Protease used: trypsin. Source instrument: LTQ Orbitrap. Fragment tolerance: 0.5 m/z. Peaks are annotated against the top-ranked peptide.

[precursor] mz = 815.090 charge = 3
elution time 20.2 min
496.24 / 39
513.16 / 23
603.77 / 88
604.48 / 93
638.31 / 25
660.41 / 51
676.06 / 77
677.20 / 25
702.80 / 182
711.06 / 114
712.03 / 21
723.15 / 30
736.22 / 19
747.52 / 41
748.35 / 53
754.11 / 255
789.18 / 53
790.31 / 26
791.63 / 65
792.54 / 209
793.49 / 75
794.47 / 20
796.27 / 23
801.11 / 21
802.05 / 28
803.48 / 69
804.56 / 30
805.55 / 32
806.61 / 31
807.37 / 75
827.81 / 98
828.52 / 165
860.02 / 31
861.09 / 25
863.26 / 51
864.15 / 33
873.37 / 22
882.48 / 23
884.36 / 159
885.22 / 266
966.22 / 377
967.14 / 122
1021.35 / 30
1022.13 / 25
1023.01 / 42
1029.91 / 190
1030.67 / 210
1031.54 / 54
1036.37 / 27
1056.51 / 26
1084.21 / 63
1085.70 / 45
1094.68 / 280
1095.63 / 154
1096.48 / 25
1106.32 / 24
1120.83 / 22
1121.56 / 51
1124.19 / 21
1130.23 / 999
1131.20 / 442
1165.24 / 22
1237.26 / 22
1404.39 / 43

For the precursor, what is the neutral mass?
Computed: 2442.248 Da. Method: (m/z − 1.00728) × 3.

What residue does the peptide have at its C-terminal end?
Lysine (K).

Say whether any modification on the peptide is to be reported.
No, none.

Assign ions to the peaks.
b5: 513.16
y10^2+: 603.77
y5: 638.31
y11^2+: 660.41
y12^2+: 711.06
y19^3+: 754.11
y13^2+: 792.54
y14^2+: 827.81
y15^2+: 884.36
y16^2+: 966.22
y17^2+: 1029.91
y18^2+: 1094.68
y19^2+: 1130.23

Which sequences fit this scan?
1. ALAEQYIAYTLSQKPQQEYAK (prob. 0.99)

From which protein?
Spermidine/putrescine ABC transporter substrate-binding protein (C0Q88_21745, A0A2N4TL82, Ralstonia pickettii), residues 268 to 288 (not unique: other genes encoding it, 2).

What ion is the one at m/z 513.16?
The signal at m/z 513.16 corresponds to b5, namely the first 5 residues (ALAEQ), charge 1+.